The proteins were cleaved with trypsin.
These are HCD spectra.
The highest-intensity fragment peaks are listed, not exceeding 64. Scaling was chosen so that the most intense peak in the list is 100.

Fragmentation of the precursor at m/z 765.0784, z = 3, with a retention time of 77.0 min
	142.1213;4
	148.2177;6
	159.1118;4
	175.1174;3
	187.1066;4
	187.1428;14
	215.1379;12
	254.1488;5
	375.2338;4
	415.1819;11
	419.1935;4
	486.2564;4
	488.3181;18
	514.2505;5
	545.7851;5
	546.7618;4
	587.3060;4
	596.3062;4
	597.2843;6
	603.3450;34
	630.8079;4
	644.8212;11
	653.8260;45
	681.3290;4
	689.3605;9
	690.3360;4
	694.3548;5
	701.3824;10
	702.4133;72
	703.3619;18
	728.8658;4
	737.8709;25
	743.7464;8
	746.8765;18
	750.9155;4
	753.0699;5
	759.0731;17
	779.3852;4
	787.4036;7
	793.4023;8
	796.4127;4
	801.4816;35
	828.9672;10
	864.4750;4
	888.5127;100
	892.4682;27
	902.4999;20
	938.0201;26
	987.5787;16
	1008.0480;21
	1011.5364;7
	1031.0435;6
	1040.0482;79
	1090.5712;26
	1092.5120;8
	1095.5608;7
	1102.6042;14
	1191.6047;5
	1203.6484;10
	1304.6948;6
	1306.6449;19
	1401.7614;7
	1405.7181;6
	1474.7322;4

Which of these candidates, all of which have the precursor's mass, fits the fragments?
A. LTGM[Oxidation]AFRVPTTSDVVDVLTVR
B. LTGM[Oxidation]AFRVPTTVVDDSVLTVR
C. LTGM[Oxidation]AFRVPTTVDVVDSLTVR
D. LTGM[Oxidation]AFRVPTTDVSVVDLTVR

Best fit: D

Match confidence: secure
Fragment matches: [(159.1118, "int. VS-CO"), (175.1174, "y1"), (187.1066, "int. VS"), (187.1428, "a2"), (215.1379, "b2"), (254.1488, "b3-H2O"), (375.2338, "y3"), (415.1819, "int. PTTD"), (419.1935, "b4"), (486.2564, "b9-H2O++"), (488.3181, "y4"), (514.2505, "int. PTTDV"), (545.7851, "b10++"), (587.3060, "b11-H2O++"), (596.3062, "b11++"), (603.3450, "y5"), (644.8212, "b12-H2O++"), (653.8260, "b12++"), (694.3548, "b13-H2O++"), (701.3824, "y13++"), (702.4133, "y6"), (703.3619, "b13++"), (737.8709, "b14-H2O++"), (743.7464, "precursor-CH4SO+++"), (746.8765, "b14++"), (750.9155, "y14++"), (759.0731, "precursor-H2O+++"), (787.4036, "b15-H2O++"), (793.4023, "b7"), (796.4127, "b15++"), (801.4816, "y7"), (828.9672, "y15++"), (864.4750, "a8"), (888.5127, "y8"), (892.4682, "b8"), (902.4999, "y16++"), (938.0201, "y17++"), (987.5787, "y9"), (1008.0480, "y19-CH4SO++"), (1011.5364, "y18++"), (1031.0435, "y19-H2O++"), (1040.0482, "y19++"), (1090.5712, "b10"), (1102.6042, "y10"), (1203.6484, "y11"), (1304.6948, "y12"), (1306.6449, "b12"), (1401.7614, "y13"), (1405.7181, "b13"), (1474.7322, "b14-H2O")]